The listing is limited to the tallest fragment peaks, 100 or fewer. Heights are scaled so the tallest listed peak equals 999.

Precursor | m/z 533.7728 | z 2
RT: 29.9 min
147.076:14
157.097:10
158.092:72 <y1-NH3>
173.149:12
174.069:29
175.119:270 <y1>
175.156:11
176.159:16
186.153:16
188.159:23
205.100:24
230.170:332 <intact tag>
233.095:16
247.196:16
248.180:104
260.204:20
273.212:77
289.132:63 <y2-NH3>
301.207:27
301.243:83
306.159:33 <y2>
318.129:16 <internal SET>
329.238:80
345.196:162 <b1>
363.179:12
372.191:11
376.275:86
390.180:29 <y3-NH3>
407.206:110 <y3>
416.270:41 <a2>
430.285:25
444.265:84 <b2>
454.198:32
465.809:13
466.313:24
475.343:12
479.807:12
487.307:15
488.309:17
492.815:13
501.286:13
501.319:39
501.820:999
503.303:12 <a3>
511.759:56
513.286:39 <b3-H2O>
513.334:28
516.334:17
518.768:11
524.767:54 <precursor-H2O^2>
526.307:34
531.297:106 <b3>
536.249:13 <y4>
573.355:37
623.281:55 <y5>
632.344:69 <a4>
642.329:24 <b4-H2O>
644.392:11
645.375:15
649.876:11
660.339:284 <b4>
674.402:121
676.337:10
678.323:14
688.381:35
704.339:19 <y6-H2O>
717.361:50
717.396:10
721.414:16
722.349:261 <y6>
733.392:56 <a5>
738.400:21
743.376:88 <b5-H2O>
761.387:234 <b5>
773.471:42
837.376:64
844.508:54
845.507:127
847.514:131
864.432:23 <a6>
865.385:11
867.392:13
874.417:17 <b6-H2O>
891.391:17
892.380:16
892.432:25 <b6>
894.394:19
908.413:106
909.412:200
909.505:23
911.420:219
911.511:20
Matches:
  (+229.16)-DVSETMR (0.99)
Mods: a TMT 6/10/11-plex tag on the N-terminus
Calculated monoisotopic mass: 1065.5327 Da
Backbone bonds with an ion: 6 of 6
Protein match: Proteasome-associated protein ECM29 homolog (CG8858, Q9V677)
Location: 700-706
Protein's organism: Drosophila melanogaster

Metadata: The specimen is from Drosophila melanogaster. Protease: trypsin. Fragment spectra were generated by HCD and measured on Orbitrap Fusion.